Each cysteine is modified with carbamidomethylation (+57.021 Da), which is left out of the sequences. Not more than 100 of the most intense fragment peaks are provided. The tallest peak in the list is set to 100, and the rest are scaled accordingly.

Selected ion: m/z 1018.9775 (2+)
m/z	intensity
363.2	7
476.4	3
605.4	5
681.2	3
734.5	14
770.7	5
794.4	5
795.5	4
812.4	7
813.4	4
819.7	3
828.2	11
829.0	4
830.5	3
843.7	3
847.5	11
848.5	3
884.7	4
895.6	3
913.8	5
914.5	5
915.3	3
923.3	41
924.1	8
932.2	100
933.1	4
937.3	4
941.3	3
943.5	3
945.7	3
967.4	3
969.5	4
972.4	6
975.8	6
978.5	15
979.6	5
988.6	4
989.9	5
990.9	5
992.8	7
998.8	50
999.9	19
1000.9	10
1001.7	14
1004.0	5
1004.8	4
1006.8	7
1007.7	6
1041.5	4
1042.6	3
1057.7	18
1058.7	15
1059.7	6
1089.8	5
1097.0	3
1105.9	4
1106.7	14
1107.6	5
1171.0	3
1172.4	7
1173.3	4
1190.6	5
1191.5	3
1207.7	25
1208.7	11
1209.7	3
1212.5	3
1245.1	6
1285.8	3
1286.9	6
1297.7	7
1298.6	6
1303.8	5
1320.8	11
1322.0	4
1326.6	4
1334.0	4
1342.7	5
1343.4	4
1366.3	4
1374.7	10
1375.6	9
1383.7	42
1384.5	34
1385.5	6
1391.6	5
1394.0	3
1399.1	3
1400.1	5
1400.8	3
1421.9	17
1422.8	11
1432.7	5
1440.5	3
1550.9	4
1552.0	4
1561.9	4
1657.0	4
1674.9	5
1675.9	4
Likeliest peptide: SSPNTETLTQMIEEISQ(deam)K
Probability: 95%
Not ruled out: none in contention
Mods: deamidation on Q17
Monoisotopic mass: 2035.9620 Da
Explained intensity: 40%
Bonds covered: 12 of 17
Source protein: UPF0435 protein YfkK (yfkK, O35019)
Fragment ions: 363.2 y3, 476.4 y4, 605.4 y5, 734.5 y6, 847.5 y7, 978.5 y8, 1106.7 y9, 1207.7 y10, 1320.8 y11, 1421.9 y12, 1550.9 y13, 932.2 y16^2+, 1432.7 b13, 1561.9 b14, 1674.9 b15, 923.3 y16-H2O^2+, 914.5 b9-NH3, 1041.5 b10-H2O, 1285.8 b12-H2O, 848.5 y7 isotope, 979.6 y8 isotope, 1107.6 y9 isotope, 1208.7 y10 isotope, 1322.0 y11 isotope, 1422.8 y12 isotope, 1552.0 y13 isotope, 1675.9 b15 isotope

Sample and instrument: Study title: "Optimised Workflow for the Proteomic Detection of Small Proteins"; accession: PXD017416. Sample: Bacillus subtilis subsp. subtilis str. 168. Recorded for this sample: strain: 168 trp+; material: cells (intracellular proteins); extract: Arg-C digest; method: LTQ Orbitrap Elite, CID. How were the ions fragmented? By CID. The fragment scans are low resolution (about ±0.5 m/z).